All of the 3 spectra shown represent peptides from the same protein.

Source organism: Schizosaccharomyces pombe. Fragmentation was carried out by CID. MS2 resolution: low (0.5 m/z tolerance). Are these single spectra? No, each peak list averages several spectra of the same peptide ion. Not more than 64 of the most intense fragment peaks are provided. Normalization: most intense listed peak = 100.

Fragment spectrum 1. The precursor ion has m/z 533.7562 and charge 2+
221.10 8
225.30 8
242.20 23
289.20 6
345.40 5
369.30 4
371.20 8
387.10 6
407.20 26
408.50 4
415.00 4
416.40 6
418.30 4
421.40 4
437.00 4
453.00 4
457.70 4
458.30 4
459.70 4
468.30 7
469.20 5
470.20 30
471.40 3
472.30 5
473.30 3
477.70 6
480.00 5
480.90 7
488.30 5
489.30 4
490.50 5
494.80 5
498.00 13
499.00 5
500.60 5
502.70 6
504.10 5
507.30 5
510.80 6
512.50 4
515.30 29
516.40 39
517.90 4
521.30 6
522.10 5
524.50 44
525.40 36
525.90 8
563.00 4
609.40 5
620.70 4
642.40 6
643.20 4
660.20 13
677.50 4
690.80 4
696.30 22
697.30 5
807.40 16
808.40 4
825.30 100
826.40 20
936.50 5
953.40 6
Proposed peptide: LQESSDPYK (secure)
Peak labels:
* 242.20 = b2+
* 371.20 = b3+
* 407.20 = y3+
* 458.30 = b4+
* 524.50 = precursor-H2O++
* 660.20 = b6+
* 696.30 = y6+
* 697.30 = y6+ isotope
* 807.40 = y7-H2O+
* 825.30 = y7+
* 826.40 = y7+ isotope
* 953.40 = y8+

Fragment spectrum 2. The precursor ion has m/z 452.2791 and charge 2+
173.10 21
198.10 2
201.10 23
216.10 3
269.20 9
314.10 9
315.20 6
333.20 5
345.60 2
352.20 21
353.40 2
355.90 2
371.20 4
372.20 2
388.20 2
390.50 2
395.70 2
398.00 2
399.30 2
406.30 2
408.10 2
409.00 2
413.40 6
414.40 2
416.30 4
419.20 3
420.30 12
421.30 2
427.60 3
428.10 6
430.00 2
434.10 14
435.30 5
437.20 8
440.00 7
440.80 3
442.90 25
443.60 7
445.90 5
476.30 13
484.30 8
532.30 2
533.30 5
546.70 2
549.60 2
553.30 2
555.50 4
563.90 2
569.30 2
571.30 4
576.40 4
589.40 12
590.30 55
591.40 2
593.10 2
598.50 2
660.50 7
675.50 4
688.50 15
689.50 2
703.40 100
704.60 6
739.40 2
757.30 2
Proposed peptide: SLIGLSSVK (secure)
Peak labels:
* 173.10 = a2+
* 201.10 = b2+
* 314.10 = b3+
* 333.20 = y3+
* 352.20 = y7++
* 371.20 = b4+
* 420.30 = y4+
* 421.30 = y4+ isotope
* 484.30 = b5+
* 533.30 = y5+
* 571.30 = b6+
* 590.30 = y6+
* 591.40 = y6+ isotope
* 703.40 = y7+
* 704.60 = y7+ isotope
* 739.40 = b8-H2O+

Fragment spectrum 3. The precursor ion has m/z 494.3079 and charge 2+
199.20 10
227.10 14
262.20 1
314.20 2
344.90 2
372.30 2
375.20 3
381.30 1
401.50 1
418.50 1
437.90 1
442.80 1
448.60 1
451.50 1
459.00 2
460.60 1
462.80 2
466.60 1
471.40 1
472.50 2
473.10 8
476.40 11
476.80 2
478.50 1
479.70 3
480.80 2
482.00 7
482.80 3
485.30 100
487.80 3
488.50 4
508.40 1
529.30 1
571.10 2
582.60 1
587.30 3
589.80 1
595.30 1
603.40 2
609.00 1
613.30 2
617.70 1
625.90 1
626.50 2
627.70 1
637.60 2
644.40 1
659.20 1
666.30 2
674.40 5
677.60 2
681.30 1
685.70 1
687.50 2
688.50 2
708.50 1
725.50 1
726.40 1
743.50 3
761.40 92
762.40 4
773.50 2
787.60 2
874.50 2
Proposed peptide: LLSSVILDK (secure)
Peak labels:
* 199.20 = a2+
* 227.10 = b2+
* 314.20 = b3+
* 375.20 = y3+
* 485.30 = precursor-H2O++
* 587.30 = y5+
* 674.40 = y6+
* 743.50 = y7-H2O+
* 761.40 = y7+
* 762.40 = y7+ isotope
* 874.50 = y8+

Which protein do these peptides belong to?
Meiotically up-regulated gene 87 protein (mug87, O94418).

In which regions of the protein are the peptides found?
LLSSVILDK (219-227), LQESSDPYK (393-401), SLIGLSSVK (620-628).

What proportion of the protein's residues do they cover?
A total of 27 of 851 residues (3%).